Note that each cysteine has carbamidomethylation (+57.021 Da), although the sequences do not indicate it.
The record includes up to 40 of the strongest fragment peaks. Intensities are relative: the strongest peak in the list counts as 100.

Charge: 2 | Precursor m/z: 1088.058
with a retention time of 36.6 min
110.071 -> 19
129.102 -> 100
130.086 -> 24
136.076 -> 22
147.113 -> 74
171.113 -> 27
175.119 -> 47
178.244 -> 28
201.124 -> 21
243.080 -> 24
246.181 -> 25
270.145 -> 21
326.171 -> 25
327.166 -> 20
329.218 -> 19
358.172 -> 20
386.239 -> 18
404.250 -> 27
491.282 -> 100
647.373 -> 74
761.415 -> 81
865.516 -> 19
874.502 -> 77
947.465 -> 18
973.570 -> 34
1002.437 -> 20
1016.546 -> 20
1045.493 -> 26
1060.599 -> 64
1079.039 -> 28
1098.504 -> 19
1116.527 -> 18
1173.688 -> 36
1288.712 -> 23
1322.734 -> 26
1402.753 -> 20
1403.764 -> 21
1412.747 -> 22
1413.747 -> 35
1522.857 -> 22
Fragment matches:
- y1-18, 129.10
- y1-17, 130.09
- y1, 147.11
- int. LS, 201.12
- y2, 246.18
- a3, 329.22
- int. NGVS, 358.17
- y4-18, 386.24
- y4, 404.25
- y5, 491.28
- y7, 647.37
- y8, 761.42
- y9, 874.50
- y10, 973.57
- b9, 1002.44
- y11, 1060.60
- y12, 1173.69
- y13, 1288.71
- y14, 1402.75
- y14 13C, 1403.76
Potential peptides:
  KVT(fo)AANCNDLSVINGVSGTVK (low, 40%)
  K(fo)VTAANCNDLSVINGVSGTVK (very low, 20%)
  (fo)-KVTAANCNDLSVINGVSGTVK (very low, 15%)
These differ only in where the modification sits.
Precursor neutral mass: 2174.101 Da

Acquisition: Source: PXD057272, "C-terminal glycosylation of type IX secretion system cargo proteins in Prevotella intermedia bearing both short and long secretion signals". organism=Prevotella intermedia ATCC 25611 = DSM 20706. Experimental condition: strain: ATCC 25611; medium: brain-heart infusion and tryptic soy broth with hemin, vitamin K and cysteine; time: 24 h growth. Digestion enzyme: trypsin. The peptides were measured on Orbitrap Fusion Lumos.